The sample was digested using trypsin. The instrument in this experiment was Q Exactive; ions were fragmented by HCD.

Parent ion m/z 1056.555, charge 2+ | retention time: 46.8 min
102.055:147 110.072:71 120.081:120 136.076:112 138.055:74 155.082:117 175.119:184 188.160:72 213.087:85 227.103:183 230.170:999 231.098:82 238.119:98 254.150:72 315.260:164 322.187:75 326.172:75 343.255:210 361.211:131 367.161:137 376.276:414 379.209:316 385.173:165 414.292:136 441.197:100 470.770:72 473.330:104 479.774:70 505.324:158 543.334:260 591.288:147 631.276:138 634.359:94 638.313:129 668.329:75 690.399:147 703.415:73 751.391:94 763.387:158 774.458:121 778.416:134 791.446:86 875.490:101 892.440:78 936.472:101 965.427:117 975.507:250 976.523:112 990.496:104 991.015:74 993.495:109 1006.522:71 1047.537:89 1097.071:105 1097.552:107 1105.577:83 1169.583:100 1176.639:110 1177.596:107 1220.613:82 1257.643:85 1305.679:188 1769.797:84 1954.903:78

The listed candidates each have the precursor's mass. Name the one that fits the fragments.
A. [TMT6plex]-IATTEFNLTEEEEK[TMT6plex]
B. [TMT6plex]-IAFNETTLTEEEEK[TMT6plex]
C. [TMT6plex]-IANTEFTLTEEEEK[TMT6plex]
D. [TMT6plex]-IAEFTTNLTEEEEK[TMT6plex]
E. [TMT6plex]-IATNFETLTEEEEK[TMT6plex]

Choice D ([TMT6plex]-IAEFTTNLTEEEEK[TMT6plex]).

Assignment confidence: good
Fragment assignments: 376.276 [y1], 505.324 [y2], 634.359 [y3], 892.440 [y5], 993.495 [y6], 1220.613 [y8], 343.255 [b1], 414.292 [b2], 543.334 [b3], 690.399 [b4], 791.446 [b5], 1006.522 [b7], 315.260 [a1], 1047.537 [prec-H2O++], 102.055 [Imm-E], 120.081 [Imm-F], 230.170 [tag ion]